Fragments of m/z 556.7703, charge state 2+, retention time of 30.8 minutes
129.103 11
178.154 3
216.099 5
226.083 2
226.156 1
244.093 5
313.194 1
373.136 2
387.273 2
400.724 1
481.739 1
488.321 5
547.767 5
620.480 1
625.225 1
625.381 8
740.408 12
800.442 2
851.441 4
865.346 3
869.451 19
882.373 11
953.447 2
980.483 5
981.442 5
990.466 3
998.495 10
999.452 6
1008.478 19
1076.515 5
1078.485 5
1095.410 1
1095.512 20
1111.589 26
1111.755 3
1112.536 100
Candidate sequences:
#1 NEEDHTRVI, high
PTMs: none | Formula: C45H73N15O18 | Intensity explained: 66% | Cleavages seen: 8 of 8 | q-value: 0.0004 | Residues the ladder does not order: none
Labelled peaks: a2 = 216.10, b2-H2O = 226.08, b2 = 244.09, y5^2 = 313.19, b3 = 373.14, y3 = 387.27, y4 = 488.32, precursor-H2O^2 = 547.77, b5 = 625.23, y5 = 625.38, y6 = 740.41, y7-H2O = 851.44, b7-NH3 = 865.35, y7 = 869.45, b7 = 882.37, a8 = 953.45, y8-H2O = 980.48, b8 = 981.44, y8 = 998.50, precursor = 1112.54

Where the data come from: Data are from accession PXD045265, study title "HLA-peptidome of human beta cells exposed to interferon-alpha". The biological source of the sample is Homo sapiens. Sample conditions: strain: ECN90 beta-cell line; material: pancreatic beta cells; treatment: interferon-alpha; fraction: even HPLC fractions pool. Protease treatment was omitted before the peptides were measured. Spectra were acquired on Q Exactive HF.